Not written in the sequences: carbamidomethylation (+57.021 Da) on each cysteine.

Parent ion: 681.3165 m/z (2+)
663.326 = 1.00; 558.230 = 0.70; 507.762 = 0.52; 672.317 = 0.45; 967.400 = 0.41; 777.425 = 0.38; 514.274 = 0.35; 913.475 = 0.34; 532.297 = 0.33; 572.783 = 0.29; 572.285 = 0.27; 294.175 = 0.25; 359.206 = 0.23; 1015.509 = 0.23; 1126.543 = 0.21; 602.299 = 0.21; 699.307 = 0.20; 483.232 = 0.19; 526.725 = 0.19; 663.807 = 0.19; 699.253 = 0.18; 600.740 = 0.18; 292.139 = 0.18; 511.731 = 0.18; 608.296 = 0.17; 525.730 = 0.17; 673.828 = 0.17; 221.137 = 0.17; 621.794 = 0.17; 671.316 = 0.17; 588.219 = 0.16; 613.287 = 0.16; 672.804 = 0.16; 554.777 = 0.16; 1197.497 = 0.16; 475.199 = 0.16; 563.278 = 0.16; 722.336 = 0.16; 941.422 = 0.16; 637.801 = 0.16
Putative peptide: SMETHIMHTFK
How sure: confident, 99%
Runners-up: none
Modified residues: none
Monoisotopic mass: 1360.6268 Da
Error: -6.1 ppm
Intensity explained: 54%
Bond coverage: 7 of 10
Species: Homo sapiens
Neutral mass: 1360.618 Da
Residues the ladder does not order: H5-I6, T9-K11
Labelled peaks: 532.30 (y4); 663.33 (y5); 913.48 (y7); 507.76 (y8²⁺); 572.29 (y9²⁺); 637.80 (y10²⁺); 699.31 (b6); 967.40 (b8); 514.27 (y4-H2O); 1126.54 (y9-NH3); 563.28 (y9-H2O²⁺); 475.20 (b8-H2O²⁺); 525.73 (b9-H2O²⁺); 1197.50 (b10-H2O); 671.32 (a6); 672.32 (parent-H2O²⁺); 672.80 (parent-NH3²⁺); 572.78 (y9²⁺ iso1)

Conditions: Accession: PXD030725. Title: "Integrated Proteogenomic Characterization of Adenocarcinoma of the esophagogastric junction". The specimen is from Homo sapiens. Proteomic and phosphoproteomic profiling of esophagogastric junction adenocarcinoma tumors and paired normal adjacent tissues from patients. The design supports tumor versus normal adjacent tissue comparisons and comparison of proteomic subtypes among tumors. Recorded for this sample: material: esophagogastric junction tissue. The peptides result from digestion with trypsin. The experiment used autoflex as its mass spectrometer.